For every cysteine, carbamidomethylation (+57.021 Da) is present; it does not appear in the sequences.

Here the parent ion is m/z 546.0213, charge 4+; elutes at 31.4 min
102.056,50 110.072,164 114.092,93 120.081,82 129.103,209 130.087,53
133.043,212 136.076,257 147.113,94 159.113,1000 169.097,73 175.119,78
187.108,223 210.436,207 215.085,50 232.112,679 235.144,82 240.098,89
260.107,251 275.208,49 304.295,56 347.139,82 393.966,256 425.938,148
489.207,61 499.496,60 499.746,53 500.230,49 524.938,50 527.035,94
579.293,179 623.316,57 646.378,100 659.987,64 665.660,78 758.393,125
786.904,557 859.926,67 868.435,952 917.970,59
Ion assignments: 102.056 is immonium E, 129.103 is y1-H2O, 130.087 is y1-NH3, 133.043 is immonium C(cam), 136.076 is immonium Y, 147.113 is y1, 159.113 is a2, 169.097 is b2-H2O, 187.108 is b2, 232.112 is internal VC-CO, 260.107 is internal VC, 275.208 is y2, 347.139 is b3, 499.496 is y17^4+, 499.746 is y17^4+ isotope, 524.938 is y14^3+, 579.293 is y15^3+, 646.378 is y5, 665.660 is y17^3+, 758.393 is y13^2+, 786.904 is y14^2+, 859.926 is y15-NH3^2+, 868.435 is y15^2+, 917.970 is y16^2+
Best match: SVCVYGGGNRDEQIEELKK (highly likely)
PTMs: only the fixed ones
Monoisotopic mass: 2180.0532 Da
Precursor error: +1.3 ppm
Explained intensity: 77%
Cleavages seen: 8 of 18
Organism: Homo sapiens
Stretches of unproven order: S1-V2, G7-I14, E15-L17

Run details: Species: Homo sapiens. Proteins were subjected to digestion with trypsin. Acquired with HCD fragmentation.